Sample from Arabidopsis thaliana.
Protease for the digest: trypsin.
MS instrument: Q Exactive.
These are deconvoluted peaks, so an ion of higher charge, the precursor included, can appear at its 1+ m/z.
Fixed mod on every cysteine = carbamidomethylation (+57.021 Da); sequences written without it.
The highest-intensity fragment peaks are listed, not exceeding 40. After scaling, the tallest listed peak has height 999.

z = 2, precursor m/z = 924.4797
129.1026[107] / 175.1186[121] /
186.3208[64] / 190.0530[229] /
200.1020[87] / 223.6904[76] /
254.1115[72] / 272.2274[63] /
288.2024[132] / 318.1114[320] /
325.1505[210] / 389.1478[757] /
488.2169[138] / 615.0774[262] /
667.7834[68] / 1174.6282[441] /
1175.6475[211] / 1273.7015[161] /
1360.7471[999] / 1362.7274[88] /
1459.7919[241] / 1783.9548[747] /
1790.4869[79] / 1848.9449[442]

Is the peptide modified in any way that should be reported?
Affirmative: acetylation on the N-terminus and oxidation on M1.

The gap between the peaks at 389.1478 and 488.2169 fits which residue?
The two peaks differ by 99.0691; this matches valine (V), residue mass 99.0684.

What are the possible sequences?
(ac)-M(ox)QAVSVDETKNTVVLR (confidence 99%)

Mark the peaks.
ion	m/z
y1	175.1186
b1	190.0530
internal QA	200.1020
b2-CH4SO	254.1115
y2	288.2024
b2	318.1114
b3-CH4SO	325.1505
b3	389.1478
b4	488.2169
y11	1273.7015
y12	1360.7471

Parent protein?
(thale cress) hypothetical protein (AXX17_At3g09720, A0A384KII4), residues 1 to 16; number of other genes with the same peptide: 1.